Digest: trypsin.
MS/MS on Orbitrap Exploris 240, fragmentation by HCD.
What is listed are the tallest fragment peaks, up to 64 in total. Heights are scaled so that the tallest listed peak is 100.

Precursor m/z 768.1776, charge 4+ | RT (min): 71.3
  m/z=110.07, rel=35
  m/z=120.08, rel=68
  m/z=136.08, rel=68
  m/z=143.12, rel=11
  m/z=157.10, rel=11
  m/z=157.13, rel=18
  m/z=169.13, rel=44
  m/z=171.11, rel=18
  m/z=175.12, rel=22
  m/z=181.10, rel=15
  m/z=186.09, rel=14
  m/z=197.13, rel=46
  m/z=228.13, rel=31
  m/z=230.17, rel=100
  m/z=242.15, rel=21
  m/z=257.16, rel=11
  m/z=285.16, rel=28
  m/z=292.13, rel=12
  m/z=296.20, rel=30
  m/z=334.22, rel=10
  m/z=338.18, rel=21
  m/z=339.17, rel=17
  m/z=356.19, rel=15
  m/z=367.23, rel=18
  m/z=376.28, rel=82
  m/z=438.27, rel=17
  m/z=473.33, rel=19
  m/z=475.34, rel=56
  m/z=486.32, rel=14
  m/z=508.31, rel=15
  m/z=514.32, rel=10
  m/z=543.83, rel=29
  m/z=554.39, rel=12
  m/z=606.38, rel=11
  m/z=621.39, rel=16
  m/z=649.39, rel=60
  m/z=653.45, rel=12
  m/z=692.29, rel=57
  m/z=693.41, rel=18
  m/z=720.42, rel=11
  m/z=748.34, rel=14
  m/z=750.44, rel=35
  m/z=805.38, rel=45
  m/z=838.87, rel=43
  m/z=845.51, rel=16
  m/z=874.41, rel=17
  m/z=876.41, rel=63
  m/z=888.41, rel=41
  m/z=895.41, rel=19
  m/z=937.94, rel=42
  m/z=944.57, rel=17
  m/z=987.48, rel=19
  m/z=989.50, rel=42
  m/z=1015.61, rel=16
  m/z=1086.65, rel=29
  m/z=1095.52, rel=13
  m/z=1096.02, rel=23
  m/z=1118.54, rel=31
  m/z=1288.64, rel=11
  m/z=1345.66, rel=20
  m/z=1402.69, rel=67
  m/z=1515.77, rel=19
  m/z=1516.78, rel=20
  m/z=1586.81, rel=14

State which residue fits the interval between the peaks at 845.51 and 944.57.
A residue mass of 99.07, that of valine (V), matches the observed gap of 99.06.

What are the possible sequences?
YQK(tmt)PVVAAIQGVALGGGLELALGC(cam)HYR
Estimated probability: 99%

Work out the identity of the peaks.
Imm-H 110.07, Imm-Y 136.08, VA-CO internal 143.12, GV internal 157.10, PV-CO internal 169.13, VA internal 171.11, y1 175.12, QG internal 186.09, PV internal 197.13, GVA internal 228.13, intact tag 230.17, IQ internal 242.15, QGV internal 285.16, b2 292.13, PVV internal 296.20, y2 338.18, QGVA internal 356.19, PVVA internal 367.23, PVVAA internal 438.27, QK(tmt) internal 486.32, b7++ 508.31, b8++ 543.83, K(tmt)PV internal 554.39, a3 621.39, b3 649.39, K(tmt)PVV internal 653.45, y5 692.29, y6 805.38, b5 845.51, y7 876.41, b6 944.57, y8 989.50, b7 1015.61, b8 1086.65, y9 1118.54, y11 1288.64, y12 1345.66, y13 1402.69, y14 1515.77, y14 isotope 1516.78, y15 1586.81

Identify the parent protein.
Peroxisomal bifunctional enzyme (Ehhadh, Q9DBM2), residues 84 to 110.

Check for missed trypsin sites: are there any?
There are none.